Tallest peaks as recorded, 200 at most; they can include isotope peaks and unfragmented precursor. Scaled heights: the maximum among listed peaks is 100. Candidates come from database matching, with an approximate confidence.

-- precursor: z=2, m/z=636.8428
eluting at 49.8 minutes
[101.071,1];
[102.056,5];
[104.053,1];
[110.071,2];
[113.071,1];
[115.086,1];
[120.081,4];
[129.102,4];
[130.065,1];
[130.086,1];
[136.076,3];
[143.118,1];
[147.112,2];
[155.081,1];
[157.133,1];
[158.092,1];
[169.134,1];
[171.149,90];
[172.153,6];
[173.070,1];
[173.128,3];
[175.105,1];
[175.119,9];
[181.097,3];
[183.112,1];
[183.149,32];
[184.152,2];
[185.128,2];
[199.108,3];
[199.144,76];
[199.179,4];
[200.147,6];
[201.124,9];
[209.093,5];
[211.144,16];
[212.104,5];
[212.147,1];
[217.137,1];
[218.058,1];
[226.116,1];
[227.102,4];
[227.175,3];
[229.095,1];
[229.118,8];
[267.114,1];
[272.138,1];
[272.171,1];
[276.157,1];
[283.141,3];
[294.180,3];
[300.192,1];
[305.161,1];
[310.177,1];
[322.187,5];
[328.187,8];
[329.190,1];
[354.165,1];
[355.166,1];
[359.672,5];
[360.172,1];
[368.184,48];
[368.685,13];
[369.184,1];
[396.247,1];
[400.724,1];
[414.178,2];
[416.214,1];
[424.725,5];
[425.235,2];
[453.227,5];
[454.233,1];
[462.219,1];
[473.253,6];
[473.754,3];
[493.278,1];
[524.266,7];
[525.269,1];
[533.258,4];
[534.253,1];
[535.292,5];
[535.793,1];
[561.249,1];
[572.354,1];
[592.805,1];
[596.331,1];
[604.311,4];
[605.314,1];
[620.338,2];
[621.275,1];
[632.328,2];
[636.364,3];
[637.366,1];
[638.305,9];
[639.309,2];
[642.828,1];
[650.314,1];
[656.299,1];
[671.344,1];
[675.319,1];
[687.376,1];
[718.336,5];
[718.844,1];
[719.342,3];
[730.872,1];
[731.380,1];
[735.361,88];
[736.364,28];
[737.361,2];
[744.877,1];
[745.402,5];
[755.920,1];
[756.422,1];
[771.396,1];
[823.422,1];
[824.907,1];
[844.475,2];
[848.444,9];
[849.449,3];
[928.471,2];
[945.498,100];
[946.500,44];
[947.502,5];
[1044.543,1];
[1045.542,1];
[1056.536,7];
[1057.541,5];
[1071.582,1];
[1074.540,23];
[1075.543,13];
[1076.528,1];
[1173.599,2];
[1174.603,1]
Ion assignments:
102.056,immonium E
104.053,immonium M
120.081,immonium F
158.092,y1-NH3
171.149,a2
172.153,a2 iso1
175.119,y1
183.149,internal-PL-CO
184.152,internal-PL-CO iso1
199.108,internal-EP-CO
199.144,b2
200.147,b2 iso1
201.124,internal-VE-CO
209.093,internal-EP-H2O
211.144,internal-PL
212.104,internal-PN
212.147,internal-PL iso1
227.102,internal-EP
229.118,internal-VE
283.141,internal-PNA
300.192,a3
305.161,y2-NH3
310.177,b3-H2O
322.187,y2
328.187,b3
329.190,b3 iso1
359.672,y6-NH3++
360.172,y6-NH3++ iso1
368.184,y6++
368.685,y6++ iso1
369.184,y6++ iso2
414.178,internal-PNAM
416.214,y7-NH3++
424.725,y7++
425.235,b4
453.227,y3
454.233,y3 iso1
473.253,y8++
473.754,y8++ iso1
493.278,internal-PLPNA
524.266,y4
525.269,y4 iso1
561.249,internal-PNAMF
621.275,y5-NH3
718.336,y6-NH3
719.342,y6-NH3 iso1
735.361,y6
736.364,y6 iso1
737.361,y6 iso2
848.444,y7
849.449,y7 iso1
928.471,y8-NH3
945.498,y8
946.500,y8 iso1
947.502,y8 iso2
1056.536,y9-H2O
1057.541,y9-H2O iso1
1074.540,y9
1075.543,y9 iso1
1173.599,y10
1174.603,y10 iso1
Assignment: VVEPLPNAMFR [confident]
Calculated monoisotopic mass: 1271.6696 Da
Intensity explained: 87%
Bonds covered: 9 of 10
Source protein: Translation initiation factor IF-1 (infA, Q0RRP8)
Protein positions: 14-24
Taxon: Frankia alni

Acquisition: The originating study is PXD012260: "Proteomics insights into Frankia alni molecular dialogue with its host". The sample was sourced from Frankia alni ACN14a. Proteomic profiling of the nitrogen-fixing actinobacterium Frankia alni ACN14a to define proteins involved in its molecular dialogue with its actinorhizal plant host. Recorded for this sample: strain: ACN14a. The protease used was trypsin. For these measurements the instrument was Q Exactive.